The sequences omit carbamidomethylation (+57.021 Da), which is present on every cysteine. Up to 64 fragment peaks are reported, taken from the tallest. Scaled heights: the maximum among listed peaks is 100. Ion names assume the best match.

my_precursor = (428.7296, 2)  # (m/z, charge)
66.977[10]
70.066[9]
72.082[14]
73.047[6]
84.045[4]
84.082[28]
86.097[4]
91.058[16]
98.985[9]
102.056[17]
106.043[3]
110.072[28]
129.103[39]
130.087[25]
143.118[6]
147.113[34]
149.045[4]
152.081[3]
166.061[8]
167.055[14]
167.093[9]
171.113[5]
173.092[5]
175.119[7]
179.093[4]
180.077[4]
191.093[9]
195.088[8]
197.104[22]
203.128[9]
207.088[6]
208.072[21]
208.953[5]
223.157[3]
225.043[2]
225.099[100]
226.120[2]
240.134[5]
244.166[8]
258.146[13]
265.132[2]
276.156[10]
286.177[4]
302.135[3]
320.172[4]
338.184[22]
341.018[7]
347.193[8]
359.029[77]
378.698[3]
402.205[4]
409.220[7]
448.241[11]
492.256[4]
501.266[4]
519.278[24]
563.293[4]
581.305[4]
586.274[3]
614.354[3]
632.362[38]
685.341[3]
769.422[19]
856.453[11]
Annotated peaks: 225.099 b2, 129.103 y1-H2O, 632.362 y6, 147.113 y1, 84.082 imm. K-NH3, 110.072 imm. H, 130.087 y1-NH3, 519.278 y5, 338.184 b3, 197.104 a2, 769.422 y7, 102.056 imm. E, 258.146 y2-H2O, 856.453 parent, 448.241 y4, 276.156 y2, 347.193 y3, 409.220 b4, 207.088 b2-H2O, 173.092 internal AT, 320.172 b3-H2O, 86.097 imm. L/I, 286.177 internal LAT, 563.293 b6-H2O, 581.305 b6, 84.045 imm. E-H2O, 492.256 b5-H2O, 501.266 y5-H2O, 302.135 internal TAE, 614.354 y6-H2O
Peptide call: SHLATAEK 99%
Modified residues: none
Elemental formula: C36H61N11O13
Theoretical neutral mass: 855.4450 Da
Precursor error: -0.4 ppm
Share of listed intensity explained: 63%
Cleavages seen: 7 of 7

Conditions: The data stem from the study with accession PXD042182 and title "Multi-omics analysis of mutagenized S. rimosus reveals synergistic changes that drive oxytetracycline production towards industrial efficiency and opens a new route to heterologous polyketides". The biological source of the sample is Streptomyces rimosus subsp. rimosus. The sample: material: cells. The protein sample was treated with trypsin for digestion. Data acquired on Q Exactive HF. Peaks come from MaxQuant's processed lists, in which most multiply charged fragments are given as 1+.